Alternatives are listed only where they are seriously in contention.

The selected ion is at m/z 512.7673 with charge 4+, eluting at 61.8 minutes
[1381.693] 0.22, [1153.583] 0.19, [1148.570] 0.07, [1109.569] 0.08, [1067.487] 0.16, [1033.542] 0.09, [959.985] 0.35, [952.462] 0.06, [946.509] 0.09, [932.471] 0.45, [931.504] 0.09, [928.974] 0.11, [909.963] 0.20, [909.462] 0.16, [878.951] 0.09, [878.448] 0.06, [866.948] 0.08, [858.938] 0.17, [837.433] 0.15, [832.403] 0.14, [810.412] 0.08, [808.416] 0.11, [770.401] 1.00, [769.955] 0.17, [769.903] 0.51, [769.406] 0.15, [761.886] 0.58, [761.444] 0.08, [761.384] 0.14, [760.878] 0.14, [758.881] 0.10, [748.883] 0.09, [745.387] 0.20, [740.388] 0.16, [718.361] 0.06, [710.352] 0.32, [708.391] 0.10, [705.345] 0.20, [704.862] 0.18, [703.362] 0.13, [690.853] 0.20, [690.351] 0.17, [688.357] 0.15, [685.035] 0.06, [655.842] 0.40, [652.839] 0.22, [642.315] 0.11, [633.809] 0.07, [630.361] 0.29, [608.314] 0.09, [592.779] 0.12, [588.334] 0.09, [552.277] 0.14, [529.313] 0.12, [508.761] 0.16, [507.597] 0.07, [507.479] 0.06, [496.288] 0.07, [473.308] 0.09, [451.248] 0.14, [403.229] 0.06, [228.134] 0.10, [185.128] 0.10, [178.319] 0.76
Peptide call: APFPVTDRDSYIHVTTTK [confident]
Molecular formula: C92H142N24O29
Monoisotopic mass: 2047.0375 Da
Error: +1.3 ppm
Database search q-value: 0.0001
Stretches of unproven order: A1-P2
Ions assigned: 718.361 y(12)²⁺ | 866.948 y(15)²⁺ | 946.509 z(8) | 1033.542 z(9) | 1148.570 z(10) | 652.839 z(11)²⁺ | 710.352 z(12)²⁺ | 760.878 z(13)²⁺ | 810.412 z(14)²⁺ | 932.471 z(16)²⁺ | 529.313 c(5) | 630.361 c(6) | 745.387 c(7) | 451.248 c(8)²⁺ | 508.761 c(9)²⁺ | 552.277 c(10)²⁺ | 633.809 c(11)²⁺ | 690.351 c(12)²⁺ | 758.881 c(13)²⁺ | 808.416 c(14)²⁺ | 858.938 c(15)²⁺ | 909.462 c(16)²⁺ | 959.985 c(17)²⁺ | 690.853 c(12)²⁺+i | 761.384 z(13)²⁺+i | 909.963 c(16)²⁺+i

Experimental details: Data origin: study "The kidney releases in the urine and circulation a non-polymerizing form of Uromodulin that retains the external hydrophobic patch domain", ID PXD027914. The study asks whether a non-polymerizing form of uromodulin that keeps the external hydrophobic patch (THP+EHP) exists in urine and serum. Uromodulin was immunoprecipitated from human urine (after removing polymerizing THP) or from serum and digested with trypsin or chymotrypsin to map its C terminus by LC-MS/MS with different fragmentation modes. Sample conditions: organism: Homo sapiens; method: Orbitrap Fusion Lumos, trypsin digest, EThcD. The proteins had been digested by trypsin. The technique used to fragment the peptides was EThcD.